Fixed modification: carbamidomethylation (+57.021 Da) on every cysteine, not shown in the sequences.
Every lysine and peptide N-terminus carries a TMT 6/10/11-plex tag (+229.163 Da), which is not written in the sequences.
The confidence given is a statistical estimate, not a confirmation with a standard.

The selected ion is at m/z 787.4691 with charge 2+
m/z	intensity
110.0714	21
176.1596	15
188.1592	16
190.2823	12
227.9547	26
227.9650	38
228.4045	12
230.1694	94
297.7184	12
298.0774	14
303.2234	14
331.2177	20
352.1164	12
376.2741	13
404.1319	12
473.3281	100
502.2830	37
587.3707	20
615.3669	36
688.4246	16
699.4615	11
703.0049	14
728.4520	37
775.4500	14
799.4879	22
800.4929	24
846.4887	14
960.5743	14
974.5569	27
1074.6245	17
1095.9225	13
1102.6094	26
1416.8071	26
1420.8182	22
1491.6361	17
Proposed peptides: {"TGNLLASSQPK": "99%"}
Modified residues: only the fixed ones; Theoretical neutral mass: 1572.9241 Da; Explained intensity: 52%; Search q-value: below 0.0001
Explained peaks: 230.1694 [intact tag]; 303.2234 [a1]; 331.2177 [b1]; 376.2741 [y1]; 473.3281 [y2]; 502.2830 [b3]; 587.3707 [a4]; 615.3669 [b4]; 688.4246 [y4]; 728.4520 [b5]; 775.4500 [y5]; 799.4879 [b6]; 846.4887 [y6]

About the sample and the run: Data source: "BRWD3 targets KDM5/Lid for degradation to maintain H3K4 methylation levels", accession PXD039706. The sample is from Drosophila melanogaster. The sample: material: embryos; time: 18-24 h after egg laying; extract: anti-HA immunoprecipitation; mixed conditions: BRWD3-HA IP and Oregon-R control IP, 3 replicates each. Protein cleavage by trypsin. The mass spectrometer used was Orbitrap Fusion, with HCD as the fragmentation method.